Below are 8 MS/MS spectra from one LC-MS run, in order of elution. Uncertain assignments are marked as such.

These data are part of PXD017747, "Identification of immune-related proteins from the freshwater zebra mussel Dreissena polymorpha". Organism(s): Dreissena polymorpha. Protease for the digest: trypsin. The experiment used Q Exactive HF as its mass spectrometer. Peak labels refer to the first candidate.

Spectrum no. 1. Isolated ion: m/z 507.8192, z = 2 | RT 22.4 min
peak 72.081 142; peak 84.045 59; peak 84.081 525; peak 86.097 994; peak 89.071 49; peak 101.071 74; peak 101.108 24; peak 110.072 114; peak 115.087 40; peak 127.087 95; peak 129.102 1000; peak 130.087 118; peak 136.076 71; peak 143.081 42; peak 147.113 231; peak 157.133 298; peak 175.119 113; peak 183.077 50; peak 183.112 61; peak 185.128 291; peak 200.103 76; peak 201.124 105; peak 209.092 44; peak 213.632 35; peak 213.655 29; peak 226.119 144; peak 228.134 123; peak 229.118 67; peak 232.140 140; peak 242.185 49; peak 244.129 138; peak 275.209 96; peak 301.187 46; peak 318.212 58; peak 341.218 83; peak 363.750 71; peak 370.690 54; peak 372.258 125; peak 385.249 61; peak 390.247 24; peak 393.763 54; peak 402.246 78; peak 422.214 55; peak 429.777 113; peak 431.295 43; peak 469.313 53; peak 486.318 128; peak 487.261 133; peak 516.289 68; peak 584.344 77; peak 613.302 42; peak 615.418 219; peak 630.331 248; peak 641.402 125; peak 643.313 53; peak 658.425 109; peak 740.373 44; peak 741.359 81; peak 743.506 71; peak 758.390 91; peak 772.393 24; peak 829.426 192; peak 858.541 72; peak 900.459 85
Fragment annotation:
y1 +K: 147.113
y2 +K(+43.01): 318.212
y3 +L: 431.295
y6 +GAV: 658.425
y7(2+) +K: 393.763
b2 +ID: 229.118
b6: 584.344
y1-H2O: 129.102
y1-NH3: 130.087
y2-NH3: 301.187
y6-NH3: 641.402
y7-NH3(2+): 385.249
a2: 201.124
internal-GAV: 228.134
internal-GAVL: 341.218
imm V: 72.081
imm K-NH3: 84.081
imm L/I: 86.097
imm K: 101.108
Proposed peptide: IDKGAVLK(+43.01)K
Estimated confidence: 0.80
Other contenders: (+43.01)-IDKGAVLKK (prob. 0.10)
Positional isomers that this scan does not fully resolve.

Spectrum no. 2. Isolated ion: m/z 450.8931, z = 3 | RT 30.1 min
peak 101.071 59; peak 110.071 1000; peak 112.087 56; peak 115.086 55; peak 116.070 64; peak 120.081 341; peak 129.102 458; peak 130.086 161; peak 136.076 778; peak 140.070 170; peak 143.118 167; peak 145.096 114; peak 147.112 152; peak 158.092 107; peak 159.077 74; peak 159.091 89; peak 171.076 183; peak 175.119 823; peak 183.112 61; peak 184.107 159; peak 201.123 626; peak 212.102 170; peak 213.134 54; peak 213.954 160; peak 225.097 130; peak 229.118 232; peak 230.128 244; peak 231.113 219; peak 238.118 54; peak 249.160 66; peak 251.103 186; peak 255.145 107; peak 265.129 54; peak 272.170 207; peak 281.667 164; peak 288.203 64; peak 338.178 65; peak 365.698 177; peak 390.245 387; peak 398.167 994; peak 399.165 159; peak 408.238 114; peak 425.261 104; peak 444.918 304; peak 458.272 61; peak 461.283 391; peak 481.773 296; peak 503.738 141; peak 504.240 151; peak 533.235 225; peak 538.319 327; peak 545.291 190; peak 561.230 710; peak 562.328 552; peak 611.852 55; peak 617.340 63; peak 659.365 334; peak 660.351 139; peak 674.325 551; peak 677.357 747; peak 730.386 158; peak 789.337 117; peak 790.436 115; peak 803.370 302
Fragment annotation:
y1 +R: 175.119
y3 +SK: 390.245
y4 +A: 461.283
y5 +T: 562.328
y5(2+): 281.667
y6 +D: 677.357
y7 +L: 790.436
b2 +QT(-18.01): 212.102
b4 +AD: 398.167
b5 +Y: 561.230
b7 +LD: 789.337
y1-NH3: 158.092
b3-H2O: 265.129
a1: 101.071
a2: 184.107
a3: 255.145
a5: 533.235
internal-AS: 159.077
internal-LD-CO: 201.123
internal-LD: 229.118
imm R-NH3: 112.087
imm Y: 136.076
Proposed peptide: QT(-18.01)ADYLDTASKR
Estimated confidence: 0.75
Other contenders: QTAD(-18.01)YLDTASKR (prob. 0.10)
Positional isomers that this scan does not fully resolve.

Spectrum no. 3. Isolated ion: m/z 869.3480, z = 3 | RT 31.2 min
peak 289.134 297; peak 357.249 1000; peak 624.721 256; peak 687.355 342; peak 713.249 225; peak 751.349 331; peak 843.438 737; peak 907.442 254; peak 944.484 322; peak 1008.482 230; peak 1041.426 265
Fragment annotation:
y3 +PLK: 357.249
y6 +SC(+57.02)M(+15.99): 751.349
y8 +GV: 907.442
y9 +T: 1008.482
b11(2+): 624.721
y6-CH4SO: 687.355
y8-CH4SO: 843.438
y9-CH4SO: 944.484
internal-C(+57.02)K: 289.134
Proposed peptide: GDC(+57.02)KGGTC(+57.02)HC(+57.02)DEGYTGVSC(+57.02)M(+15.99)PLK via the M+1 peak
Estimated confidence: 0.60

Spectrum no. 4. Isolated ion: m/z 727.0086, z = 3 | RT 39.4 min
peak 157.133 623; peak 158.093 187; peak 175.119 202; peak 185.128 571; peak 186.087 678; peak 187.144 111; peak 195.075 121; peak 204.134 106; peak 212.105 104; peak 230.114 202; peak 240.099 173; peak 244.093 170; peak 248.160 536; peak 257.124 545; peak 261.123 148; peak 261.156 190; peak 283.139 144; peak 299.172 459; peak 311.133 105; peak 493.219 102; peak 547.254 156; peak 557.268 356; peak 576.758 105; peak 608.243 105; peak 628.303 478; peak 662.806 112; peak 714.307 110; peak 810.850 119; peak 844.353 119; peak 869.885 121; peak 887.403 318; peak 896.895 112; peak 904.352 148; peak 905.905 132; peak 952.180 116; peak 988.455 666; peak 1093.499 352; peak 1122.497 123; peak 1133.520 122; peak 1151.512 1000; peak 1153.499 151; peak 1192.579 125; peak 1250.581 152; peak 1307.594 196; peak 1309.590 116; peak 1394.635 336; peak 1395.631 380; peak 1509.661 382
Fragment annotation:
y2 +TK: 248.160
y4 +H(+57.02)D: 557.268
y5 +A: 628.303
y7 +C(+57.02)V: 887.403
y8 +T: 988.455
y9 +Y: 1151.512
y10 +V: 1250.581
y11 +G: 1307.594
y12 +S: 1394.635
y13 +D: 1509.661
y15(2+) +TQ: 869.885
b2 +IA: 185.128
b3 +N: 299.172
y14-NH3(2+): 810.850
y16-NH3(2+): 896.895
a2: 157.133
internal-AN-CO: 158.093
internal-AN: 186.087
internal-TQ: 230.114
internal-QD: 244.093
internal-ANA: 257.124
y12+i: 1395.631
Proposed peptide: IANAATQDSGVYTC(+57.02)VAH(+57.02)DTK
Estimated confidence: 0.70

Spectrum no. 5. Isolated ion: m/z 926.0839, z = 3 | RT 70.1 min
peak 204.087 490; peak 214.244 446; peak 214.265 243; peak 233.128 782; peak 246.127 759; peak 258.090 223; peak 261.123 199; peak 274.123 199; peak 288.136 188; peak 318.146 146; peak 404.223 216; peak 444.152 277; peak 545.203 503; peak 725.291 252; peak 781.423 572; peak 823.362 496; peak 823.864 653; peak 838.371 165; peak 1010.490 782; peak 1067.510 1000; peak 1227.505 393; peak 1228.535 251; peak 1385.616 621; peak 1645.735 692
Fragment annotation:
y4: 404.223
y7 +YTL: 781.423
y10 +GGD: 1010.490
y11 +G: 1067.510
y14 +GTC(+57.02): 1385.616
y16 +PY: 1645.735
y16(2+): 823.362
b2 +C(+57.02)I: 274.123
a2: 246.127
internal-PY-CO: 233.128
internal-PC(+57.02): 258.090
internal-PY: 261.123
internal-PYG: 318.146
internal-PC(+57.02)GET: 545.203
y16(2+)+i: 823.864
Proposed peptide: C(+57.02)IPC(+57.02)GETPTIPYGTC(+57.02)GGGDYTLGATR via the M+2 peak
Estimated confidence: 0.90
Modified residues: carbamidomethylation on C1, carbamidomethylation on C4 and carbamidomethylation on C15; Calculated mass: 2773.2146 Da; Matched intensity: 74%; Backbone bonds with an ion: 7 of 25

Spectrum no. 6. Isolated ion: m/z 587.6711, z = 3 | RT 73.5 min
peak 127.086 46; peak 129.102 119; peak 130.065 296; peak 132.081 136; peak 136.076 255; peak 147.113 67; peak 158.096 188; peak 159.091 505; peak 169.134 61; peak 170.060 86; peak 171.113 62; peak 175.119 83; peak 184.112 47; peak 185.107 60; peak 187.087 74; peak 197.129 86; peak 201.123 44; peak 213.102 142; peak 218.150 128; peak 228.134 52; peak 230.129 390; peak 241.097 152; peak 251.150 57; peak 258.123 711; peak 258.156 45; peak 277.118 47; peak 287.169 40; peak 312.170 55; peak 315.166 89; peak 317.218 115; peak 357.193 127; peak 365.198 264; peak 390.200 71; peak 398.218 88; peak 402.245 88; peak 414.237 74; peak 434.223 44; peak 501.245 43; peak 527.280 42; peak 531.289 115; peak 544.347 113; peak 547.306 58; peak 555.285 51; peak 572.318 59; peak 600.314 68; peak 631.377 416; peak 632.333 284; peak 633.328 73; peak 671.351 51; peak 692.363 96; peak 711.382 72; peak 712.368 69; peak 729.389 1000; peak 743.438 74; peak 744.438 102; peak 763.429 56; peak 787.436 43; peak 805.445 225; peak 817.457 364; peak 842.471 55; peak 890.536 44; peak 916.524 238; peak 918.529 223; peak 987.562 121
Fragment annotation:
y1 +R: 175.119
y3 +NL: 402.245
y4 +E: 531.289
y5 +T: 632.333
y6 +P: 729.389
y6(2+): 365.198
y7 +I: 842.471
b2 +IS: 201.123
b6: 692.363
b7 +L: 805.445
b8 +L: 918.529
y6-H2O: 711.382
y6-NH3: 712.368
b7-H2O: 787.436
a8: 890.536
internal-FEL: 390.200
Proposed peptide: ISSKFELLIPTENLR via the M+1 peak
Estimated confidence: 0.99
Modified residues: none; Calculated mass: 1758.9880 Da; Matched intensity: 30%; Backbone bonds with an ion: 9 of 14

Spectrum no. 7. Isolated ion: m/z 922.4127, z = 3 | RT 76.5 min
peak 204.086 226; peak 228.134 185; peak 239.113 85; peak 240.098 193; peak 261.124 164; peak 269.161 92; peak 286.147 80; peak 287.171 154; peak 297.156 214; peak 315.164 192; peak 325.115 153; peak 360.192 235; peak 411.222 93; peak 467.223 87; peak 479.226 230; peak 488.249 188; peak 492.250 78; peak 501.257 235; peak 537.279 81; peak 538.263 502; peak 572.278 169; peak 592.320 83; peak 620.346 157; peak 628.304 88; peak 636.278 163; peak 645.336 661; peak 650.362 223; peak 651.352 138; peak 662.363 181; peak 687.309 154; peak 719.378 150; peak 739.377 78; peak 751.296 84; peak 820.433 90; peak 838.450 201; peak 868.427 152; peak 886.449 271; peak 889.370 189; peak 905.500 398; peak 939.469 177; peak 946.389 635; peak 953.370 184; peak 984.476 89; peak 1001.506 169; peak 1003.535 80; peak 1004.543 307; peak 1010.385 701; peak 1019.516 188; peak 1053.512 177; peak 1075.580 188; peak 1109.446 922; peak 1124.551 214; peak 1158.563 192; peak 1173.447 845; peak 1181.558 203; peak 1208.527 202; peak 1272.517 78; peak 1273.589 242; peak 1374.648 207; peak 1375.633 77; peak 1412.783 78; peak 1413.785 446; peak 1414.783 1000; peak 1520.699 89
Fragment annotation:
y5: 636.278
y8 +SDD: 953.370
y9 +G: 1010.385
y10 +Y: 1173.447
y11 +V: 1272.517
b9: 1019.516
y5-CH4SO: 572.278
y6-CH4SO: 687.309
y8-CH4SO: 889.370
y10-CH4SO: 1109.446
y11-CH4SO: 1208.527
y17-NH3(2+): 946.389
b2-H2O: 239.113
b2-NH3: 240.098
b4-NH3: 467.223
b5-H2O: 537.279
b5-NH3: 538.263
b6-H2O: 650.362
b6-NH3: 651.352
b8-H2O: 838.450
b9-H2O: 1001.506
b13-NH3: 1374.648
Proposed peptide: QQLNALTSYIDGSTVYGSDDNM(+15.99)AER via the M+1 peak
Estimated confidence: 0.90
Modified residues: oxidation on M22; Calculated mass: 2763.2294 Da; Matched intensity: 43%; Backbone bonds with an ion: 6 of 24

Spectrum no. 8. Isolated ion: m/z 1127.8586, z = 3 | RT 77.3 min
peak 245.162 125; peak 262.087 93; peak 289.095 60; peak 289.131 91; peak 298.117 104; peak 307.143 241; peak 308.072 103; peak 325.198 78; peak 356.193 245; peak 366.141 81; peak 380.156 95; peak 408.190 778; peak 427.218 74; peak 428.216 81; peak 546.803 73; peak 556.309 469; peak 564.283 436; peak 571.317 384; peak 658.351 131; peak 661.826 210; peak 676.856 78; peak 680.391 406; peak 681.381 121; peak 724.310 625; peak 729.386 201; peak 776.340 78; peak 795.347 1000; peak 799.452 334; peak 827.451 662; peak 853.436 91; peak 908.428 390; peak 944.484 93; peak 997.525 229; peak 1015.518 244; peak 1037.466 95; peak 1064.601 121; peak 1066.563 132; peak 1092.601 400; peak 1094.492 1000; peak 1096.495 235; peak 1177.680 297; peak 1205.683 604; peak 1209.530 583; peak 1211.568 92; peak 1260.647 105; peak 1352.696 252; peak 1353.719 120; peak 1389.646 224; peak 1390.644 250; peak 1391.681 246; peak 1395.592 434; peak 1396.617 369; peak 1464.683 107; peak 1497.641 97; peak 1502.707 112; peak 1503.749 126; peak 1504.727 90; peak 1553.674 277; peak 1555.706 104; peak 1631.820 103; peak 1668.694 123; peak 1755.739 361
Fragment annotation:
y2 +C(+57.02)K: 307.143
y3 +T: 408.190
y5 +GV: 564.283
y6 +C(+57.02): 724.310
y7 +A: 795.347
y8 +I: 908.428
y9 +E: 1037.466
y10 +G: 1094.492
y11 +D: 1209.530
y12 +W: 1395.592
y14 +GT: 1553.674
y15 +D: 1668.694
y16 +S: 1755.739
y26(2+): 1464.683
b4: 356.193
b7 +PAR: 680.391
b8 +F: 827.451
b11 +PPA: 1092.601
b11(2+): 546.803
b12 +I: 1205.683
b13 +M(+15.99): 1352.696
b13(2+): 676.856
y2-H2O: 289.131
a8: 799.452
a11: 1064.601
a12: 1177.680
internal-TC(+57.02): 262.087
internal-AC(+57.02)G: 289.095
internal-M(+15.99)C(+57.02): 308.072
internal-PAR: 325.198
Proposed peptide: AGVQPARFPPAIM(+15.99)C(+57.02)LSDGTWDGEIAC(+57.02)GVTC(+57.02)K via the M+1 peak
Estimated confidence: 0.99
Modified residues: oxidation on M13, carbamidomethylation on C14, carbamidomethylation on C26 and carbamidomethylation on C30; Calculated mass: 3379.5458 Da; Matched intensity: 66%; Backbone bonds with an ion: 20 of 30